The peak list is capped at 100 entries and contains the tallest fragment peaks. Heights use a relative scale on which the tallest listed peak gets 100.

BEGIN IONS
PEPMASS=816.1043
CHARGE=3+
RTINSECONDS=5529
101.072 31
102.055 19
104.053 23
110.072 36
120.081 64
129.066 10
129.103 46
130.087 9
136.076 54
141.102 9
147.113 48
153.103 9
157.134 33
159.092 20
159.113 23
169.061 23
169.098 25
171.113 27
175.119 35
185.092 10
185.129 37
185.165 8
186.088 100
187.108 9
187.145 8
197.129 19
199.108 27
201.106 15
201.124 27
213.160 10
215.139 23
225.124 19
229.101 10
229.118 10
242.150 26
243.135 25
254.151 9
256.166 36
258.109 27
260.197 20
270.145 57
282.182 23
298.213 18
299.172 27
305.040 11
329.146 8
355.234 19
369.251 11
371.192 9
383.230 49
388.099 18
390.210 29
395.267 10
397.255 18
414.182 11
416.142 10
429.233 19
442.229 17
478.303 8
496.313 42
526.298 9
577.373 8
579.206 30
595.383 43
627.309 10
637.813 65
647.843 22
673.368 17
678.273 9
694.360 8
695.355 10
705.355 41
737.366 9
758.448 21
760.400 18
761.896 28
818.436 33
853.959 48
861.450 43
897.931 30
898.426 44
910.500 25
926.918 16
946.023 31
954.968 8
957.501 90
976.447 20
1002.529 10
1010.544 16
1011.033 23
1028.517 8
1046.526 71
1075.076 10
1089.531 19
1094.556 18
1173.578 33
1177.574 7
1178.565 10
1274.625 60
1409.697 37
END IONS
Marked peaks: 175.12 y1 +R, 390.21 y3 +TN, 957.50 y8, 1094.56 y9 +H, 647.84 y11^2 +SL, 1409.70 y12 +N[Deamidated], 705.36 y12^2, 761.90 y13^2 +I, 818.44 y14^2 +L, 853.96 y15^2 +A, 910.50 y16^2 +I, 946.02 y17^2 +A, 1010.54 y18^2 +E, 186.09 b2 +GQ, 299.17 b3 +I, 627.31 b6 +QEA, 169.06 b2-NH3, 256.17 internal AIA, 298.21 internal IAL, 329.15 internal QEA, 369.25 internal AIAL, 371.19 internal IQE, 429.23 internal LIN[Deamidated]S, 442.23 internal IQEA, 101.07 immonium Q, 102.06 immonium E, 110.07 immonium H
Hits: {"GQIQEAIALIN[Deamidated]SLHPELLDTNR": 0.99}
Mods: deamidation on N11 | Precursor mass error: +1.9 ppm | Explained intensity: 33% | Bonds covered: 14 of 21 | Organism: Homo sapiens | Measured neutral mass: 2445.291 Da | Order not fixed by the main ion series: G1-Q2, S12-L13, P15-D19, T20-N21

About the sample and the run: Origin (species): Homo sapiens. Sample conditions: material: kidney tissue; method: LC-MS/MS, Q Exactive HF. Enzyme used for proteolysis: trypsin. The fragmentation method was HCD.